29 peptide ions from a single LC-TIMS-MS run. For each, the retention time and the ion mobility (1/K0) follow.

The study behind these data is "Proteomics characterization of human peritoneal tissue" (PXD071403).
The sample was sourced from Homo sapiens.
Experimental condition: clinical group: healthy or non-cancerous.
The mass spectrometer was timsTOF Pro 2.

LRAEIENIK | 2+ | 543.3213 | 10.6 min | 0.860
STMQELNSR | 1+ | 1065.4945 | 8.4 min | 1.350
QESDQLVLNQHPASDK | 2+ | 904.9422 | 11.0 min | 1.071
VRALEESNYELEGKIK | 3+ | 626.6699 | 14.9 min | 0.870
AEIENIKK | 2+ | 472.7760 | 5.7 min | 0.795
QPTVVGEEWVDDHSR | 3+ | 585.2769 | 19.1 min | 0.879
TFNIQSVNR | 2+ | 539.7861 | 15.3 min | 0.805
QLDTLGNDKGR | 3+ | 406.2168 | 6.9 min | 0.739
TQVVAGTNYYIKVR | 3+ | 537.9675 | 16.8 min | 0.821
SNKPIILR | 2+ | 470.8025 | 7.8 min | 0.803
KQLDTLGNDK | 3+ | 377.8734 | 6.2 min | 0.690
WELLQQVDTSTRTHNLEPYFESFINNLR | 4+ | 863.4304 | 39.3 min | 0.893
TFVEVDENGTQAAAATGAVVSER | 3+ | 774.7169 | 23.6 min | 1.015
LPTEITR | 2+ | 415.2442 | 12.2 min | 0.765
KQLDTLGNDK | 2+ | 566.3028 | 6.2 min | 0.842
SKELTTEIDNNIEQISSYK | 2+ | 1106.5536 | 28.4 min | 1.174
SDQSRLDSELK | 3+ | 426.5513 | 9.3 min | 0.721
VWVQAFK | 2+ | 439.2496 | 19.5 min | 0.735
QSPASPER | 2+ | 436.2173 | 4.0 min | 0.722
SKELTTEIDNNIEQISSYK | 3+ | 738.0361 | 28.4 min | 0.868
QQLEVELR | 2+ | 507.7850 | 15.8 min | 0.872
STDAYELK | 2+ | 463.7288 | 9.6 min | 0.775
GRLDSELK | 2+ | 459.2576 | 7.3 min | 0.807
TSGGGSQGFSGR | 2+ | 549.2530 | 5.4 min | 0.804
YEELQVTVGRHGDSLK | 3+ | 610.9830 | 14.0 min | 0.863
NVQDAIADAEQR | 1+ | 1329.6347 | 17.8 min | 1.548
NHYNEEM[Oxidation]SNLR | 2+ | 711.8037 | 6.3 min | 0.930
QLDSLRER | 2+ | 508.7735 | 13.9 min | 0.819
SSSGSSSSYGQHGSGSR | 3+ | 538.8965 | 3.3 min | 0.754